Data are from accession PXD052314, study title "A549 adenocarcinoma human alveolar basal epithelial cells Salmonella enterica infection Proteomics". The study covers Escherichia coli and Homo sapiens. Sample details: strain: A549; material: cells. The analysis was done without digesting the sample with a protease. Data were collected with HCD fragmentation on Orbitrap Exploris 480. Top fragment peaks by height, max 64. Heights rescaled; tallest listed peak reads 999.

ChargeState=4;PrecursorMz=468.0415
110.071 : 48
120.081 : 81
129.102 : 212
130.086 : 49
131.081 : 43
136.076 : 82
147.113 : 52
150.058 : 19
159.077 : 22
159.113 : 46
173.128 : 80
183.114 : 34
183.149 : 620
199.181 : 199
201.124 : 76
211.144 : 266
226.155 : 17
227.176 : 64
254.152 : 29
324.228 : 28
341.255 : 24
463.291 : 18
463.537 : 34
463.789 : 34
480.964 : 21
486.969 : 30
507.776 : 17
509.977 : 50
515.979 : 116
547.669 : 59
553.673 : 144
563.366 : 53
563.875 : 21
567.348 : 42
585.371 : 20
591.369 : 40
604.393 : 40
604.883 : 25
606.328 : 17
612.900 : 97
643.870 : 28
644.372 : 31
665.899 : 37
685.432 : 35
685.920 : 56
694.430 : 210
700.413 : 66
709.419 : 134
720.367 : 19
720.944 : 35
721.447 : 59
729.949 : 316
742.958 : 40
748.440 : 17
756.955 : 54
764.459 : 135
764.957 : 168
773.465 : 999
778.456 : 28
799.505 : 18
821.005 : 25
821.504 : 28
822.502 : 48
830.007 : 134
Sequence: PLLSAYVGRLSARPKLK - 0.99
Molecular formula: C86H149N25O21 | Theoretical neutral mass: 1868.1360 Da | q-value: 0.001 | From protein: Glutathione S-transferase P (GSTP1, P09211) | Residues: 175-191 | Observed mass: 1868.137 Da | Residues whose order the peaks leave open: G8-L16
Fragment assignments: 129.102 y1-H2O, 130.086 y1-NH3, 131.081 int(SA-CO), 136.076 imm. Y, 147.113 y1, 159.077 int(SA), 173.128 int(LS-CO), 183.114 int(LS-H2O), 183.149 a2, 199.181 int(LL-CO), 201.124 int(LS), 211.144 b2, 226.155 int(PK), 227.176 int(LL), 324.228 b3, 463.291 y12 3+, 463.537 p-H2O 4+, 463.789 p-NH3 4+, 486.969 y13 3+, 515.979 y14 3+, 553.673 y15 3+, 563.366 y10 2+, 591.369 y16 3+, 612.900 y11 2+, 685.432 y12-H2O 2+, 685.920 y12-NH3 2+, 694.430 y12 2+, 720.944 y13-H2O 2+, 721.447 y13-H2O 2+ isotope, 729.949 y13 2+, 764.459 y14-H2O 2+, 764.957 y14-NH3 2+, 773.465 y14 2+, 821.005 y15-H2O 2+, 821.504 y15-H2O 2+ isotope, 830.007 y15 2+
Looks chimeric with: KVIPELNGKLTGM (3+), giving 150.058 y1, 341.255 b3, 567.348 b5, 606.328 y6, 720.367 y7